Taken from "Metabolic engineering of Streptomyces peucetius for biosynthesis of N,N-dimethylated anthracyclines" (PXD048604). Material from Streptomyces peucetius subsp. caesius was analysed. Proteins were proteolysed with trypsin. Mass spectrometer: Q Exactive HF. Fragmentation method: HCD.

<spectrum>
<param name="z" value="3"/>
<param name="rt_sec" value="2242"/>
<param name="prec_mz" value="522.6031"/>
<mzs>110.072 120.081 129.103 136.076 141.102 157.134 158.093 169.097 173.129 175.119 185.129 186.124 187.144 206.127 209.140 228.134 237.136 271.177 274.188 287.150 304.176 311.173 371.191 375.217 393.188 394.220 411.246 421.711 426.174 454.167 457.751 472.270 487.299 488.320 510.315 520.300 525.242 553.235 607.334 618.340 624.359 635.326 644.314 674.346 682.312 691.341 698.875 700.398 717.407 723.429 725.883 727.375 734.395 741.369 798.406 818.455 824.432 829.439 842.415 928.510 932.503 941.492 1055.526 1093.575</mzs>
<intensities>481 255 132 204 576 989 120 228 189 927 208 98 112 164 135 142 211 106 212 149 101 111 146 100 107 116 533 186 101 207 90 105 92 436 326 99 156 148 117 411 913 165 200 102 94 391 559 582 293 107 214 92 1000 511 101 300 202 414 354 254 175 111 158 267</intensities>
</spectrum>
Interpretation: ALGSGDHVEPDLSIR
Estimated confidence: very likely
PTMs: none
Molecular formula: C66H108N20O24
Bond coverage: 6 of 14
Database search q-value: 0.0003
Source protein: Stp1/IreP family PP2C-type Ser/Thr phosphatase (OGH68_18780, A0ABY6I8K0)
Location: 162-176
Observed mass: 1564.787 Da
Stretches of unproven order: A1-L2, G3-H7, P10-D11, L12-I14
Interpreted peaks:
110.072: H immonium
157.134: a2
158.093: y1-NH3
175.119: y1
185.129: b2
271.177: y2-NH3
311.173: b4-H2O
488.320: y4
691.341: y13^2
700.398: y6
829.439: y7
928.510: y8